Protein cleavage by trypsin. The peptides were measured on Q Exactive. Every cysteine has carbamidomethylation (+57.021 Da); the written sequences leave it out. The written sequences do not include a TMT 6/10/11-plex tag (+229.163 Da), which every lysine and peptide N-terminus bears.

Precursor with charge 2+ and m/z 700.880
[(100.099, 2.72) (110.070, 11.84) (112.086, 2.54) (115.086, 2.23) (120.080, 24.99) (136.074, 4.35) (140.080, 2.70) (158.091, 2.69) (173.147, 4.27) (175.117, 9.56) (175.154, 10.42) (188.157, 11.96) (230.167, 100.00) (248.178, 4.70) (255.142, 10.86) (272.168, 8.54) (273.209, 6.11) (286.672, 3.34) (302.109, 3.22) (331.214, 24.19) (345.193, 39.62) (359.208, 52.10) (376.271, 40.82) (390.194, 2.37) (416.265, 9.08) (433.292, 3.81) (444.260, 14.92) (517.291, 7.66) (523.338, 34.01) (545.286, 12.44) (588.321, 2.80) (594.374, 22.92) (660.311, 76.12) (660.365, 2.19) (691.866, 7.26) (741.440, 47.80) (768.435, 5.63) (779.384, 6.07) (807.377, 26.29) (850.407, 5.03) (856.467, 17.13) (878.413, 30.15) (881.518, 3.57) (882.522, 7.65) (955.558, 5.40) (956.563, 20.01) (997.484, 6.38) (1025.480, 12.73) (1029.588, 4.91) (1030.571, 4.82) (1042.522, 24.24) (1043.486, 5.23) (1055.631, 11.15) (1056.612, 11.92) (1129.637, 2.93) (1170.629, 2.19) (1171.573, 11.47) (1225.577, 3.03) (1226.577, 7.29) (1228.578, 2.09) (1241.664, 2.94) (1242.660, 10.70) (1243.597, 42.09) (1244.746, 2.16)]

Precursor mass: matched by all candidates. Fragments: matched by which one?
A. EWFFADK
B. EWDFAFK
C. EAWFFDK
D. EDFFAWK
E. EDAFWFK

B, sequence EWDFAFK.

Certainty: 0.99
Interpreted peaks: 376.27 = y1 +K, 523.34 = y2 +F, 594.37 = y3 +A, 741.44 = y4 +F, 856.47 = y5 +D, 359.21 = b1 +E, 545.29 = b2 +W, 660.31 = b3 +D, 807.38 = b4 +F, 878.41 = b5 +A, 1025.48 = b6 +F, 331.21 = a1, 517.29 = a2, 779.38 = a4, 997.48 = a6, 691.87 = p-H2O^2+, 302.11 = internal WD, 120.08 = imm(F), 230.17 = whole tag